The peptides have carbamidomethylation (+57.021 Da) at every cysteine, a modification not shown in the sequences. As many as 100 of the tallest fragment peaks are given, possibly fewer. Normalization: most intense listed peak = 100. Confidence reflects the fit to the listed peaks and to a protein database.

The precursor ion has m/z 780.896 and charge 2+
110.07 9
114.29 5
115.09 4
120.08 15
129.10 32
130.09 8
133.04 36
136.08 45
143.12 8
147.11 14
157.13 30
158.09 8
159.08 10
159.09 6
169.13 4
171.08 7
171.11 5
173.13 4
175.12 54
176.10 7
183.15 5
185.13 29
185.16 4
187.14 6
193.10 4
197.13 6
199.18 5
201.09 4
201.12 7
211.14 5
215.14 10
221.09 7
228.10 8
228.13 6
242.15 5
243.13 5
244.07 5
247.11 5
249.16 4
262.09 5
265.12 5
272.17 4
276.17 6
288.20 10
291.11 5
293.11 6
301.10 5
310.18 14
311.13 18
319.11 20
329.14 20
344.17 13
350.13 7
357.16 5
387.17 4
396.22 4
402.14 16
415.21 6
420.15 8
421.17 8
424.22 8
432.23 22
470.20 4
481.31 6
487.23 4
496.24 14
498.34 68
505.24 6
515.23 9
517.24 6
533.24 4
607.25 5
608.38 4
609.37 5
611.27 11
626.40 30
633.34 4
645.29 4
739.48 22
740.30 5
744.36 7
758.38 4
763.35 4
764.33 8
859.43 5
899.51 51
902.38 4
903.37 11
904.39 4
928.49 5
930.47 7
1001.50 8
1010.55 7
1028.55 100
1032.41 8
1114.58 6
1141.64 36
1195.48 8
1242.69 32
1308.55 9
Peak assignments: y1 (175.12); y2 (288.20); y4 (498.34); y5 (626.40); y6 (739.48); y7 (899.51); y8 (1028.55); y9 (1141.64); y10 (1242.69); b2 (159.08); b3 (319.11); b4 (420.15); b5 (533.24); y1-NH3 (158.09); y4-NH3 (481.31); y5-NH3 (609.37); y8-H2O (1010.55); b3-H2O (301.10); b4-H2O (402.14); b5-H2O (515.23); a3 (291.11); a5 (505.24); int(PI-CO) (183.15); int(TI-CO) (187.14); int(TI-H2O) (197.13); int(PI) (211.14); int(TI) (215.14); int(IQ) (242.15); int(IE) (243.13); int(CT-H2O) (244.07); int(CT) (262.09); imm(C(cam)) (133.04)
Best candidate: TGCTIECIQPILR
Estimated probability: 99%
Modifications: only the fixed ones; Intensity explained: 50%; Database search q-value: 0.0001; Observed mass: 1559.777 Da; Residues whose order the peaks leave open: T1-G2, P10-I11

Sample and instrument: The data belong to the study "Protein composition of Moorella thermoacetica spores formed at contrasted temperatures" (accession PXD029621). The sample originates from Moorella thermoacetica ATCC 39073. Conditions of this sample: strain: ATCC 39073; material: spores; treatment: sporulation at 55 °C; medium: meat liver agar; extract: total spore protein extract. Proteins were cut into peptides with trypsin. The fragmentation method was HCD, and the measurements were made on Exactive Plus.